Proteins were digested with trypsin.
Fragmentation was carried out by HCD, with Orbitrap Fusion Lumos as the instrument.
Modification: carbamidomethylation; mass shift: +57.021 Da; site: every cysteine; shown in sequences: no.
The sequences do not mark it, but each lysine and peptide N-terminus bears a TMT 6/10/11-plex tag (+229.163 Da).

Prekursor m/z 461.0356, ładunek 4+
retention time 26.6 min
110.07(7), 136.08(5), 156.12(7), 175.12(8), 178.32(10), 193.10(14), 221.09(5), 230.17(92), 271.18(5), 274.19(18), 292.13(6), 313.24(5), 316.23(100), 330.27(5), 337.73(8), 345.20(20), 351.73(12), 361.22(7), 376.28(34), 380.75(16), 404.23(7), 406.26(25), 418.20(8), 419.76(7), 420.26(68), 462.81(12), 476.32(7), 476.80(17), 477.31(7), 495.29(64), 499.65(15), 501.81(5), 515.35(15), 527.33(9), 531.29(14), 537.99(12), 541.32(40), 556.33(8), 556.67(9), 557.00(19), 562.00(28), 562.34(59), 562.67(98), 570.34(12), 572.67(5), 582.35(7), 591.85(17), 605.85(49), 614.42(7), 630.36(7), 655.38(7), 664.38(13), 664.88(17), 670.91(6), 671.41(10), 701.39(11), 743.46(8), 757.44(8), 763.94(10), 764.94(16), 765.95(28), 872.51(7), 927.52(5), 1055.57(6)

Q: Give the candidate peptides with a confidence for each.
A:
1. DKHIEEVRK [99%]

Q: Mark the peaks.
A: 110.07 = imm(H), 230.17 = whole tag, 316.23 = y3²⁺, 345.20 = b1, 351.73 = b2²⁺, 361.22 = b5³⁺, 376.28 = y1, 380.75 = y4²⁺, 404.23 = b6³⁺, 420.26 = b3²⁺, 476.80 = b4²⁺, 499.65 = y8³⁺, 501.81 = y6²⁺, 515.35 = y2-NH3, 541.32 = b5²⁺, 570.34 = y7²⁺, 605.85 = b6²⁺, 614.42 = y3-NH3, 655.38 = b7²⁺, 743.46 = y4-NH3, 872.51 = y5-NH3

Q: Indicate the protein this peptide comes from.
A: Stathmin (STMN1, P16949), residues 127 to 135.

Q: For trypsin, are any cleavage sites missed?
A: Yes; the enzyme missed 2, after K2 and R8.

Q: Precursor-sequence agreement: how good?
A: Calculation gives m/z 461.0358, hence an error of -0.3 ppm.